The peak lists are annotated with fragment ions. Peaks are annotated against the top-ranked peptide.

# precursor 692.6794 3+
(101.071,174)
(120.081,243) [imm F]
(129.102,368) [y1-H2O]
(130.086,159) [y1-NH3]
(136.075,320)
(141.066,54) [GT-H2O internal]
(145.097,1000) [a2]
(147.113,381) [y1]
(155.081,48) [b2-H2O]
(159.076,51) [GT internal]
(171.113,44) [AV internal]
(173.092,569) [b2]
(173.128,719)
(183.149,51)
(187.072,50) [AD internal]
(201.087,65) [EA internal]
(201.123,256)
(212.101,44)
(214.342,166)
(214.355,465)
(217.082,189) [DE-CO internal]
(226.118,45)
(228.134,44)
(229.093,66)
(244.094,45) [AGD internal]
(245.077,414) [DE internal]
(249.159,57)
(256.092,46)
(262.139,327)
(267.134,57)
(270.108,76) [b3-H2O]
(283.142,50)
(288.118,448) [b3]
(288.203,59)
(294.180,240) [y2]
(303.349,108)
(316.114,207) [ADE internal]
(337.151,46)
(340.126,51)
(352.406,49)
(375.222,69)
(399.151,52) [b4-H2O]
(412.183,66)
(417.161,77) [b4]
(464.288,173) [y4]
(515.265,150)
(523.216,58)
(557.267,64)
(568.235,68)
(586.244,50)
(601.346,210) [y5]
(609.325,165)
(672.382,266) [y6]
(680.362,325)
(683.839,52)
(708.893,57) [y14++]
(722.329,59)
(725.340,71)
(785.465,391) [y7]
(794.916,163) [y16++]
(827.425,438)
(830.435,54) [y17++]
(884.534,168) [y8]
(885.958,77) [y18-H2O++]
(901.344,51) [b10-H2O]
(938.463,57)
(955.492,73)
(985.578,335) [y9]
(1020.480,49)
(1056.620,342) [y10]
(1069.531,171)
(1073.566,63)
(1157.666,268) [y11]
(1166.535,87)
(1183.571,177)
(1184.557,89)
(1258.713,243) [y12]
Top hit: TADEAGDGTTTATVLAHAVFK (firm, 99%)
PTMs: none
Formula: C89H142N24O33
Monoisotopic mass: 2075.0171 Da
Mass error: -0.4 ppm
Bonds covered: 16 of 20
Probable second peptide in the scan: SLNNQFASFIDK [z=2] - b2 = 201.123, y2 = 262.139, y3 = 375.222, b5 = 557.267, y5 = 609.325, y6 = 680.362, y7 = 827.425, y8 = 955.492, y9 = 1069.531, y10 = 1183.571

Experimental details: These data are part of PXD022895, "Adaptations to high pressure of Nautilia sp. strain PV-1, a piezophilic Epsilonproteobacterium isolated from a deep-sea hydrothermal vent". The sample originates from Nautilia sp. PV-1. Sample details: strain: PV-1; material: cells; genome: NZ_CP026530. The sample was digested using trypsin. Instrument = Q Exactive HF.